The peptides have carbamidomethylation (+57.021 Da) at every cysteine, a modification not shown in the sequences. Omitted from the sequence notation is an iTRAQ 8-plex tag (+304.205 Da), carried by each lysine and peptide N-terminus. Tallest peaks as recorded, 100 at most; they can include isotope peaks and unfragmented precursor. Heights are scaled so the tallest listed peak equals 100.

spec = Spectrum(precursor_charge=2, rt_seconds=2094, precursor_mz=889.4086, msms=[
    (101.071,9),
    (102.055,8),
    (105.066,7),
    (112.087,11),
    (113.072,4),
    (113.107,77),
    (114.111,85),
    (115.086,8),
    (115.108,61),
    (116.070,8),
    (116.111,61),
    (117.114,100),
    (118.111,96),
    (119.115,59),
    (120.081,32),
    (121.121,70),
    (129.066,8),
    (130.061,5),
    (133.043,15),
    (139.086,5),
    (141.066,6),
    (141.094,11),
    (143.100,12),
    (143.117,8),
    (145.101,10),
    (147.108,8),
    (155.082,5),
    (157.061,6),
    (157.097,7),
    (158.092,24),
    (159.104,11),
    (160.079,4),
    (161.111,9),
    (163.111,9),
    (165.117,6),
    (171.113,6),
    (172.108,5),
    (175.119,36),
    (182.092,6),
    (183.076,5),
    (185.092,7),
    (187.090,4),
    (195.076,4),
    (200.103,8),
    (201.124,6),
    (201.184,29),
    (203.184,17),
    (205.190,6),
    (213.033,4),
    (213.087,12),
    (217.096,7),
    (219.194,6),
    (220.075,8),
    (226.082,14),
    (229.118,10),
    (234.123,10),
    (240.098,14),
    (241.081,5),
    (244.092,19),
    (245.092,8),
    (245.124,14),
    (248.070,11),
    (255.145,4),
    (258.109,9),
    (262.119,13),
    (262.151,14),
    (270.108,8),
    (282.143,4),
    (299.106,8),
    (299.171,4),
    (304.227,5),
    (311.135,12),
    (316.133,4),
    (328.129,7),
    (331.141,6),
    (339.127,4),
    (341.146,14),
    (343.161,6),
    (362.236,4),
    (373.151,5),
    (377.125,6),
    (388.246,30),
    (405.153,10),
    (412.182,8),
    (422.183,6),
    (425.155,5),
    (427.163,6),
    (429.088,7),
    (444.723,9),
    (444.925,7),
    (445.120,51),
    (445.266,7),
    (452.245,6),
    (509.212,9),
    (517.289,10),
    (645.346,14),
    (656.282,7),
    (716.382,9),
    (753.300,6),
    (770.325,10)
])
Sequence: M(+15.99)EQAVENFSCSR (near certain)
Formula: C65[13C]7H116N21[15N]O26S2; Mass error: -2.9 ppm; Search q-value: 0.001; Protein match: ATPase family AAA domain-containing protein 2 (Atad2, A0A8I5ZNS1); Observed mass: 1776.803 Da; Residues whose order the peaks leave open: E2-E6
Labelled peaks: {"175.119": "y1", "262.151": "y2", "422.183": "y3", "509.212": "y4", "656.282": "y5", "770.325": "y6", "452.245": "b1", "158.092": "y1-NH3", "245.124": "y2-NH3", "405.153": "y3-NH3", "753.300": "y6-NH3", "517.289": "b2-CH4SO", "645.346": "b3-CH4SO", "716.382": "b4-CH4SO", "101.071": "imm Q", "102.055": "imm E", "112.087": "imm R-NH3", "133.043": "imm C(cam)", "113.107": "tag reporter", "114.111": "tag reporter", "115.108": "tag reporter", "116.111": "tag reporter", "117.114": "tag reporter", "118.111": "tag reporter", "119.115": "tag reporter", "121.121": "tag reporter"}

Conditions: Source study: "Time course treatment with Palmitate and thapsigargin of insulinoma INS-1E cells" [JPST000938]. Taxonomy: Rattus rattus. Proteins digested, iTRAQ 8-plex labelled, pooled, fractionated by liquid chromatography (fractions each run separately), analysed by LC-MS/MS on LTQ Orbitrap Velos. Conditions of this sample: material: INS-1E insulinoma cells; strain: INS-1E. Enzyme used for proteolysis: trypsin. Acquired on LTQ Orbitrap Velos with HCD.